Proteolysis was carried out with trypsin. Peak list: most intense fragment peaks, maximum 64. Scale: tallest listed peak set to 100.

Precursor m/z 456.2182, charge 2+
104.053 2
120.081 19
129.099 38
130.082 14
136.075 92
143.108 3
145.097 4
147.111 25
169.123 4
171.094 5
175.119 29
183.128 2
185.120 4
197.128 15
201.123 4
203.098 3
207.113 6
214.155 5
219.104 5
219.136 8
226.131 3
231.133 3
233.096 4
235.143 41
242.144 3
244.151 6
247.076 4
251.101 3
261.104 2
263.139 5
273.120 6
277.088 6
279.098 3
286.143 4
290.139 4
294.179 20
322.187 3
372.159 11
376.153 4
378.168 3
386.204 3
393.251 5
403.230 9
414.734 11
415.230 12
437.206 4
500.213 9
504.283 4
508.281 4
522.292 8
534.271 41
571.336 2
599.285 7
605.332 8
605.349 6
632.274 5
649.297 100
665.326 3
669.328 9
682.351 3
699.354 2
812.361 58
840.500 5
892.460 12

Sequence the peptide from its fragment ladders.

The 2+ precursor ion, m/z 456.2182, has neutral mass 910.422 Da.

Start at 19.018 (water plus a proton) and follow the y series from the C-terminus:
y1 175.119: +156.101 = R
y3 403.230: +228.111 = a gap that could be D + L/I, or E + V, or M + P
y4 534.271: +131.041 = M
y5 649.297: +115.026 = D
y6 812.361: +163.064 = Y
The gap from the last y ion to the whole peptide (MH+) is 99.07, which corresponds to V

Starting from a proton (1.007), the b series reads from the N-terminus:
b2 263.139: +262.132 = a gap that could be V + Y
b3 378.168: +115.029 = D

Result: VYDM[228.111 Da]R, incomplete where a mass is shown.

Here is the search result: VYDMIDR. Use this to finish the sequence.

- ID: calculated 228.111, observed 228.111
Its calculated mass is 910.422 Da, and the precursor gives 910.422.

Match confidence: very strong
Annotation: 649.297 y5 | 136.075 immonium Y | 812.361 y6 | 534.271 y4 | 235.143 a2 | 175.119 y1 | 403.230 y3 | 273.120 y2-NH3 | 632.274 y5-NH3 | 263.139 b2 | 247.076 DM internal | 386.204 y3-NH3 | 251.101 YD-CO internal | 378.168 b3 | 279.098 YD internal | 104.053 immonium M